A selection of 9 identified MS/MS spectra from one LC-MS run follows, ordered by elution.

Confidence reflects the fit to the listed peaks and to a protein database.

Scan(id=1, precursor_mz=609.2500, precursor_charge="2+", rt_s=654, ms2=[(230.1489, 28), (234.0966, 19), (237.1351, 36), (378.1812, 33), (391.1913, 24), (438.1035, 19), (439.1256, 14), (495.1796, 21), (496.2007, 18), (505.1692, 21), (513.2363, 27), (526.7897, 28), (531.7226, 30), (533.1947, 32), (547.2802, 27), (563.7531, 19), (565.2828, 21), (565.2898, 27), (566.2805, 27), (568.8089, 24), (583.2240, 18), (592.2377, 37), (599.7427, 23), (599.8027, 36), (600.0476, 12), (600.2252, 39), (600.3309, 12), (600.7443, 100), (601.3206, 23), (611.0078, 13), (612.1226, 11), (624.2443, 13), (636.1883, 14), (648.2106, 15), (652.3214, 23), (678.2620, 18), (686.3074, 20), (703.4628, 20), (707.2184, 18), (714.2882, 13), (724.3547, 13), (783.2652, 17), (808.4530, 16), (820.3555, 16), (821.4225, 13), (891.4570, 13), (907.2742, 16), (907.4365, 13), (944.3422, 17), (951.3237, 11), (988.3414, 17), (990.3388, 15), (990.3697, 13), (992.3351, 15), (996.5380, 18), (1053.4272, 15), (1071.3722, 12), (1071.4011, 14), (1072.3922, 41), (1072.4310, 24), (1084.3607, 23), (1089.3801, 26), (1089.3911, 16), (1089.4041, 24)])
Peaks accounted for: 988.3414 is y7 | 1089.3911 is y8 | 230.1489 is b2 | 1071.4011 is b8 | 533.1947 is y4-NH3 | 1072.3922 is y8-NH3 | 600.7443 is p-NH3^2+
Match: KTC(+57.02)DYC(+57.02)NEK [85%]; or something else [15%]

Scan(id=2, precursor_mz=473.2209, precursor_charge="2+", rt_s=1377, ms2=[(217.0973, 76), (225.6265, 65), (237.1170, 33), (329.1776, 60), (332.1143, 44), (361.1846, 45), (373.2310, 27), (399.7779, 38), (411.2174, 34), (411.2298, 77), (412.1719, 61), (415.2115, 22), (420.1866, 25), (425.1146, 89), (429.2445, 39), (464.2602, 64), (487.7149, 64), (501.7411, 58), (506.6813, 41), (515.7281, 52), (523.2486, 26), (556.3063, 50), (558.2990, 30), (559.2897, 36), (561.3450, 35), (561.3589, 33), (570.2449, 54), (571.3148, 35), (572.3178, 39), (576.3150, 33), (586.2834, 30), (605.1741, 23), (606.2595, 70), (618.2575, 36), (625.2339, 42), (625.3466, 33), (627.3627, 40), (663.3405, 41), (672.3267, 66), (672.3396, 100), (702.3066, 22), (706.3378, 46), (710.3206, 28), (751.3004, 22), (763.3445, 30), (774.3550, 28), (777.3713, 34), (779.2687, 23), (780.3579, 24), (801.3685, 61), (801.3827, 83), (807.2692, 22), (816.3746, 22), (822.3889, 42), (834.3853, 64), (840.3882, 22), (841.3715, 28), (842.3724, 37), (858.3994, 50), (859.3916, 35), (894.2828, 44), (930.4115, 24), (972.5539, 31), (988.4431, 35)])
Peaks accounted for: 411.2298 is y3 | 558.2990 is y4 | 672.3396 is y5 | 801.3827 is y6 | 858.3994 is y7 | 840.3882 is y7-H2O | 841.3715 is y7-NH3 | 618.2575 is b6-H2O
Match: SGENFTYK [99%]

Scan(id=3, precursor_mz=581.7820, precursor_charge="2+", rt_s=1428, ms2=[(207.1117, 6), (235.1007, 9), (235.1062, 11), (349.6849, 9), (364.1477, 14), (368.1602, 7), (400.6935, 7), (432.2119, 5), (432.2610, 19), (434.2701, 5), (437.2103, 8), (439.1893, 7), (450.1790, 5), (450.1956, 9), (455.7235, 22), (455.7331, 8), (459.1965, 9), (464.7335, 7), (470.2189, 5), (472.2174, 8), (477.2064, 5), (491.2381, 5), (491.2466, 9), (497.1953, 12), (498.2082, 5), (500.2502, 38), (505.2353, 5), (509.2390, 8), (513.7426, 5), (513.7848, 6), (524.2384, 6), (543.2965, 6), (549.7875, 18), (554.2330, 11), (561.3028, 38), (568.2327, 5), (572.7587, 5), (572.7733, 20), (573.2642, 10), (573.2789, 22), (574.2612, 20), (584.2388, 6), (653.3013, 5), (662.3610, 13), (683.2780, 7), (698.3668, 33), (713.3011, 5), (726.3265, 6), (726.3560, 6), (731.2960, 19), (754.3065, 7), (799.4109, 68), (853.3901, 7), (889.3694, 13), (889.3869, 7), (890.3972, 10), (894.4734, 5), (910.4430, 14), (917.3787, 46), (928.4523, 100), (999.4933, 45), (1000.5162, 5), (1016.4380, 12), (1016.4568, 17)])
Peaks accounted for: 432.2610 is y3 | 561.3028 is y4 | 698.3668 is y5 | 349.6849 is y5^2+ | 799.4109 is y6 | 928.4523 is y7 | 464.7335 is y7^2+ | 999.4933 is y8 | 500.2502 is y8^2+ | 235.1062 is b2 | 364.1477 is b3 | 731.2960 is b6 | 917.3787 is b7 | 459.1965 is b7^2+ | 1016.4380 is b8 | 543.2965 is y4-H2O | 910.4430 is y7-H2O | 455.7235 is y7-H2O^2+ | 491.2466 is y8-H2O^2+ | 584.2388 is b5-H2O | 713.3011 is b6-H2O | 450.1956 is b7-H2O^2+ | 207.1117 is a2 | 889.3869 is a7 | 572.7733 is p-H2O^2+ | 573.2642 is p-NH3^2+ | 554.2330 is THEW internal | 573.2789 is p-H2O^2+ iso1
Match: YAETHEWVK [99%]

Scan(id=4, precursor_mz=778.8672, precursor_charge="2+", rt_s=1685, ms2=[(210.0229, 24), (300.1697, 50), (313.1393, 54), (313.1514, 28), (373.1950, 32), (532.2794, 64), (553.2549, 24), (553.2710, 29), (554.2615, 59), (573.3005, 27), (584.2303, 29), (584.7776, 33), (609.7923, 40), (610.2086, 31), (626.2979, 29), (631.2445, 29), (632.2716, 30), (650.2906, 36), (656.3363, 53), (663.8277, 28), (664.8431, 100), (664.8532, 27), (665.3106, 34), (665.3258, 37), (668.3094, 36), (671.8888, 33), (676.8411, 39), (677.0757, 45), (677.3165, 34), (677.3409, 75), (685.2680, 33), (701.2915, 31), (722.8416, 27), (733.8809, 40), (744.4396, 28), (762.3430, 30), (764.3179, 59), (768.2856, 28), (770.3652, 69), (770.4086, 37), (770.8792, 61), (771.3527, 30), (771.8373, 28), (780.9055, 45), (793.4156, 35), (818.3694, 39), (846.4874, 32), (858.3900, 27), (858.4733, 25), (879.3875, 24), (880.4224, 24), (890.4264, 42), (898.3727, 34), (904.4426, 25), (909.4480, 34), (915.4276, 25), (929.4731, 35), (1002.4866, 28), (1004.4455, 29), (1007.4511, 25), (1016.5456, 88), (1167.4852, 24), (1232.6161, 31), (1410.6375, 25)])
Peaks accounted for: 553.2549 is y4 | 880.4224 is y7 | 677.3165 is b5 | 890.4264 is b7 | 1410.6375 is b11 | 650.2906 is y5-NH3 | 764.3179 is y6-NH3 | 770.3652 is p-NH3^2+
Match: NRGWYVNNYQDK [90%]

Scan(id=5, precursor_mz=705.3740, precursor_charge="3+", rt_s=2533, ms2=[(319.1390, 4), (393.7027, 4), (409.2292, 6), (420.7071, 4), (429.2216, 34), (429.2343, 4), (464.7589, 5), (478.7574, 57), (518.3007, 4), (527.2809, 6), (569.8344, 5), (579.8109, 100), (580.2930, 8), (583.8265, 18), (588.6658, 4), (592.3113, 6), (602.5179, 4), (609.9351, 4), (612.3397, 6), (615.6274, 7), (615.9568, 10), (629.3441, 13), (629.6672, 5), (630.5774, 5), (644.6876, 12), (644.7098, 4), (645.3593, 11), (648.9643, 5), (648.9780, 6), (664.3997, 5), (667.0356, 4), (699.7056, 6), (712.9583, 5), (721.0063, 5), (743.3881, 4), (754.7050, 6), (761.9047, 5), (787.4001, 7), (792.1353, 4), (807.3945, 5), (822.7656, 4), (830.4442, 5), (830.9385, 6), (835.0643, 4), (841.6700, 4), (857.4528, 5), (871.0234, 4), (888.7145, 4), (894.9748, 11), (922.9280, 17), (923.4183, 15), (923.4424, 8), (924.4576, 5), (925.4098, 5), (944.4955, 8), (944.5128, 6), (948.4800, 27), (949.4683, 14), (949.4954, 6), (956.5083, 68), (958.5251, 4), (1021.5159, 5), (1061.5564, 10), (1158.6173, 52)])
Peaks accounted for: 948.4800 is y9 | 1061.5564 is y10 | 1158.6173 is y11 | 579.8109 is y11^2+ | 629.3441 is y12^2+ | 830.4442 is y16^2+ | 629.6672 is y18^3+ | 592.3113 is b5 | 393.7027 is b7^2+ | 857.4528 is b8 | 429.2216 is b8^2+ | 956.5083 is b9 | 478.7574 is b9^2+ | 527.2809 is b10^2+ | 583.8265 is b11^2+ | 612.3397 is b12^2+ | 761.9047 is b15^2+ | 420.7071 is b8-NH3^2+ | 699.7056 is p-NH3^3+ | 830.9385 is y16^2+ iso1
Match: NLVQHGHAVPLGGELSTWAK [90%]

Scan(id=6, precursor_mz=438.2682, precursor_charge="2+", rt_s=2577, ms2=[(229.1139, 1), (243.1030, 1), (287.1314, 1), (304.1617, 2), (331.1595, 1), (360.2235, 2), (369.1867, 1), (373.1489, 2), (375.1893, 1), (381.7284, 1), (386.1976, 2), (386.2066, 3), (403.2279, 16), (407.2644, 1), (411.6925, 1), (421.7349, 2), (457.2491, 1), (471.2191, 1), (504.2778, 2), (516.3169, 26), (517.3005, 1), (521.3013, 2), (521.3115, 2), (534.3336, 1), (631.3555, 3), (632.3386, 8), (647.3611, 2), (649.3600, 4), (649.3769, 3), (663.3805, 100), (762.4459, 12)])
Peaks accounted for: 304.1617 is y2 | 403.2279 is y3 | 516.3169 is y4 | 663.3805 is y5 | 762.4459 is y6 | 381.7284 is y6^2+ | 360.2235 is b3 | 287.1314 is y2-NH3 | 386.2066 is y3-NH3
Match: LVFIVER [98%]

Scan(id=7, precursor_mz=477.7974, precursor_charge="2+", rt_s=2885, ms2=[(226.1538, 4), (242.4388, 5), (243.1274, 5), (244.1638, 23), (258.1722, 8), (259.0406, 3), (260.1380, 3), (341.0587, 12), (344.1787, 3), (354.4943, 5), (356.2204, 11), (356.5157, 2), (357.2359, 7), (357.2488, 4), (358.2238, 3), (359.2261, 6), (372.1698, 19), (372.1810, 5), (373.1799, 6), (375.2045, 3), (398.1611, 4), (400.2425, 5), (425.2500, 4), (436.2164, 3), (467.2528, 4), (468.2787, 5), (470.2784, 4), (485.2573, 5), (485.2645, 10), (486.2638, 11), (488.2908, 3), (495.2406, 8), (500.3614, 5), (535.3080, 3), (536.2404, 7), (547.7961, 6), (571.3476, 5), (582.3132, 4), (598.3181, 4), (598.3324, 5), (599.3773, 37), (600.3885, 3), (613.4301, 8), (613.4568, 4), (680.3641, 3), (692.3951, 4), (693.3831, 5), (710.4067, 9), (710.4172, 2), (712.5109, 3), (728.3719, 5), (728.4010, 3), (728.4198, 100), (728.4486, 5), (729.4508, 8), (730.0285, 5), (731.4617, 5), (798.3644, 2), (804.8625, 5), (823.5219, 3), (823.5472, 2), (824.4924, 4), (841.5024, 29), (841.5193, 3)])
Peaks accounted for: 244.1638 is y2 | 357.2488 is y3 | 599.3773 is y5 | 728.4198 is y6 | 841.5024 is y7 | 356.2204 is b3 | 226.1538 is y2-H2O | 468.2787 is y4-H2O | 710.4067 is y6-H2O | 485.2573 is LELE internal
Match: LLELEIPK [95%]

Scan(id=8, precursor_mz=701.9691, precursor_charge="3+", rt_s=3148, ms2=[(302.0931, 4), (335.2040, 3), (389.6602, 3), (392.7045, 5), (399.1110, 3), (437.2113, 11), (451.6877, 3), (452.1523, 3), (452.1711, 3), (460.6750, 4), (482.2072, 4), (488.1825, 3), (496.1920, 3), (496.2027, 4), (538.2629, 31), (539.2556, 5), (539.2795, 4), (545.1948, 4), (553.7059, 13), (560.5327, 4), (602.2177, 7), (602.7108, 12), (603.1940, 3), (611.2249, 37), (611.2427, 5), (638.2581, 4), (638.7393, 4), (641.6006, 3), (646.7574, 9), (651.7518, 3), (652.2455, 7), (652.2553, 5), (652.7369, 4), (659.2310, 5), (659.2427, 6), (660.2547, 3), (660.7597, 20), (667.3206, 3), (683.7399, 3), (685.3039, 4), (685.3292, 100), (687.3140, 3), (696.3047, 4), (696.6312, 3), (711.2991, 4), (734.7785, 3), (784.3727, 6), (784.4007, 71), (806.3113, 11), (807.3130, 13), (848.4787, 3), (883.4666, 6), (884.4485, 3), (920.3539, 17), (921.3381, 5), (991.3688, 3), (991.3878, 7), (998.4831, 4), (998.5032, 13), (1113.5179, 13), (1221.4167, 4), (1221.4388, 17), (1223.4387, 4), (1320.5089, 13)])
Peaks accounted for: 437.2113 is y3 | 538.2629 is y4 | 685.3292 is y5 | 784.4007 is y6 | 392.7045 is y6^2+ | 883.4666 is y7 | 998.5032 is y8 | 1113.5179 is y9 | 659.2427 is b6 | 806.3113 is b7 | 920.3539 is b8 | 460.6750 is b8^2+ | 991.3878 is b9 | 496.2027 is b9^2+ | 553.7059 is b10^2+ | 1221.4388 is b11 | 611.2249 is b11^2+ | 1320.5089 is b12 | 660.7597 is b12^2+ | 667.3206 is y5-H2O | 452.1711 is b8-NH3^2+ | 545.1948 is b10-NH3^2+ | 602.2177 is b11-H2O^2+ | 602.7108 is b11-NH3^2+ | 651.7518 is b12-H2O^2+ | 652.2455 is b12-NH3^2+ | 696.3047 is p-NH3^3+
Match: FHDGSDFNADDVVFTFDR [99%]

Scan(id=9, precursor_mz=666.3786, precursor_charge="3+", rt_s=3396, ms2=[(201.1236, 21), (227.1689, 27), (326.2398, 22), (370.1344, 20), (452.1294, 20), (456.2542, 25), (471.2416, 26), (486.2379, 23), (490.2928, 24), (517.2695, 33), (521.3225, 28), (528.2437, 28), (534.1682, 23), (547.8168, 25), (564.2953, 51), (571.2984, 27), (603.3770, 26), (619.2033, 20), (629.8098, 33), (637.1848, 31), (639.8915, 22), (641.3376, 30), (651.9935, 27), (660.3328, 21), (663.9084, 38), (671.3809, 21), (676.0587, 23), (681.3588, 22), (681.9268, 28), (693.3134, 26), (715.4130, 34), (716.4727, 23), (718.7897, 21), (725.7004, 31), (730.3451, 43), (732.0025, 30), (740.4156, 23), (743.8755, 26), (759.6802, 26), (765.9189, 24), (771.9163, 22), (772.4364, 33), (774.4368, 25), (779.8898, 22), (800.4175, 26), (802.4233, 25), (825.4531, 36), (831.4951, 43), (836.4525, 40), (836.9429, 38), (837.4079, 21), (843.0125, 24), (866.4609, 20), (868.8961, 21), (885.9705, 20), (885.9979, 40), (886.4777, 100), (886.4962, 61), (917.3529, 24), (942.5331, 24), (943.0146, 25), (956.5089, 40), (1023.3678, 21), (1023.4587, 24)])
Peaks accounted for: 490.2928 is y4 | 603.3770 is y5 | 716.4727 is y6 | 831.4951 is y7 | 521.3225 is y9^2+ | 671.3809 is y12^2+ | 771.9163 is y14^2+ | 836.4525 is y15^2+ | 885.9705 is y16^2+ | 942.5331 is y17^2+ | 326.2398 is b3 | 956.5089 is b9 | 641.3376 is b12^2+
Match: IIVENSGKDPLDIITTLR [99%]

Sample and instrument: Biological source: Candidatus Lokiarchaeum ossiferum. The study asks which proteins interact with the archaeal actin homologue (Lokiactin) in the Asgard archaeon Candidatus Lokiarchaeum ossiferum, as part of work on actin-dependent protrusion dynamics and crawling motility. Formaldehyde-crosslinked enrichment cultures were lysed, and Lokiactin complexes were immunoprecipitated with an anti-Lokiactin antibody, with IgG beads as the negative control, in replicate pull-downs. The sample: material: formaldehyde-crosslinked cell lysate; treatment: anti-Lokiactin antibody pull-down; extract: immunoprecipitation, on-bead digest. Enzyme: trypsin. The instrument in this experiment was timsTOF HT.